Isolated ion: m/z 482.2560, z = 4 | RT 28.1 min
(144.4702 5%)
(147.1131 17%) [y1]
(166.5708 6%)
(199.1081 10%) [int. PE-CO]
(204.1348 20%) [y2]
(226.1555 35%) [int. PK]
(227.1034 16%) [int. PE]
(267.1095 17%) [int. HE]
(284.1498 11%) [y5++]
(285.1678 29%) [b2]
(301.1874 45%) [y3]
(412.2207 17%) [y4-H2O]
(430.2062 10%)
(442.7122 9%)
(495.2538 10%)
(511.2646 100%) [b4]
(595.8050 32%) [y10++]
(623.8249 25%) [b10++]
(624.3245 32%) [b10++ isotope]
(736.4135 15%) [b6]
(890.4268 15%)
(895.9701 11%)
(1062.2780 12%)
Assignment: [+57.0215]-RAPEPKPEFHIHEPGK
Reliability: leaning
Measured neutral mass: 1924.995 Da

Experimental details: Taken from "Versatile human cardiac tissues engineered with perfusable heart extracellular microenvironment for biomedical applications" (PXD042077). The sample is from Sus scrofa domesticus. Sample conditions: material: decellularized heart extracellular matrix hydrogel. Enzyme: trypsin. Spectra were recorded on Q Exactive HF using HCD fragmentation.